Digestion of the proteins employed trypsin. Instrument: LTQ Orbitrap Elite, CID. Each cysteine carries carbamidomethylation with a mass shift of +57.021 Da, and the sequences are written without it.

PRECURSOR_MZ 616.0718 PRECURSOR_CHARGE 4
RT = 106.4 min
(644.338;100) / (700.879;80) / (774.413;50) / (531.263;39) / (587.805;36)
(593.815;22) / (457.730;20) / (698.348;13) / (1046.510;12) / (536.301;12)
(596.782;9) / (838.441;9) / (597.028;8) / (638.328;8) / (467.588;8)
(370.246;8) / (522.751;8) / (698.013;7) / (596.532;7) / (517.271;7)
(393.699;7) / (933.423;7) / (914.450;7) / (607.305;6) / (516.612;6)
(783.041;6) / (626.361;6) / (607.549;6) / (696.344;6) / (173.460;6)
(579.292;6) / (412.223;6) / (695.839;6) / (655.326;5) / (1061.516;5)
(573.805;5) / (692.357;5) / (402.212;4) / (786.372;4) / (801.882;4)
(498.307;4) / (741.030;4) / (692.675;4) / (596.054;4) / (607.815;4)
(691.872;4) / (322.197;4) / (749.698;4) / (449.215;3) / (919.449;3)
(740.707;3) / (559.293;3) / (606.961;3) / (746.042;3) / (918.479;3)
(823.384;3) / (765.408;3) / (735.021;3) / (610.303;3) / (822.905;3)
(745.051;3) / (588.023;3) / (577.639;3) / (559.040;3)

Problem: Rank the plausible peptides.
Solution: KLQQQCQFITDGYAAHLAQLK (99%)

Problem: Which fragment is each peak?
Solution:
370.25  b3
393.70  b6++
449.22  b7-NH3++
457.73  b7++
467.59  y13+++
498.31  b4
516.61  y14+++
522.75  b8-NH3++
531.26  b8++
536.30  y10++
559.29  y15+++
579.29  b9-NH3++
587.81  b9++
593.82  y11++
626.36  b5
638.33  b10++
644.34  y12++
655.33  y17+++
691.87  y13-H2O++
695.84  b11++
696.34  b11++ 13C
698.01  y18+++
698.35  y18+++ 13C
700.88  y13++
765.41  y14-H2O++
774.41  y14++
838.44  y15++
914.45  b7
1046.51  y18++
1061.52  b8